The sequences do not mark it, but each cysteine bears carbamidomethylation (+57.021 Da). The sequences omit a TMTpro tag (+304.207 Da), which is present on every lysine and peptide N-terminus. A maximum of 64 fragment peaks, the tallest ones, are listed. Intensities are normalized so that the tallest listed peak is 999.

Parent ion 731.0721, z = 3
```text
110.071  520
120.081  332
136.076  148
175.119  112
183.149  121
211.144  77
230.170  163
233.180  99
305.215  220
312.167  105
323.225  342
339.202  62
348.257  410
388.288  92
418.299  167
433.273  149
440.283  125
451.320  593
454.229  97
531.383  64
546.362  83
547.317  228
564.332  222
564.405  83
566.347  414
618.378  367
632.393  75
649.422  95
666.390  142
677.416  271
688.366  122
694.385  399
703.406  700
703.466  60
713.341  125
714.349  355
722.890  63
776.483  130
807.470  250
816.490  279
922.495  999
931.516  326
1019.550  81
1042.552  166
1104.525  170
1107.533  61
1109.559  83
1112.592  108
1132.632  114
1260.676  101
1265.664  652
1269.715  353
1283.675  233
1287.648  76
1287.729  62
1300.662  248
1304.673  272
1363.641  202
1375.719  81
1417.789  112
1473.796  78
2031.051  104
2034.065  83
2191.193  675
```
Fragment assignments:
ion	m/z
imm H	110.071
imm F	120.081
internal PL-CO	183.149
internal PL	211.144
tag ion	305.215
internal PLQ	339.202
b1	433.273
y1	451.320
internal DPLQ	454.229
b2	547.317
y2	566.347
a3	666.390
b3	694.385
y3	703.406
b4	807.470
y4	816.490
b5	922.495
y5	931.516
b6	1019.550
y6-NH3	1042.552
b7	1132.632
y8	1269.715
b9	1375.719
parent	2191.193
Top hit: QNFIDPLQN[Deamidated]LHDK, high, 99%
PTMs: deamidation on N9
Error: +0.7 ppm
Share of listed intensity explained: 53%
Species: Rattus norvegicus
Neutral mass: 2190.194 Da

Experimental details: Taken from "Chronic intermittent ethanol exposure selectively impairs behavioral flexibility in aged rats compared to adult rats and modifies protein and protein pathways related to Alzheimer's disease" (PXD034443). The sample analysed here came from Rattus norvegicus. Conditions of this sample: material: hippocampus; time: aged (70 weeks old at start); tmt mix: ethanol gavage and water gavage rats; fraction: 1. The proteins underwent trypsin digestion. Instrument | Q Exactive HF.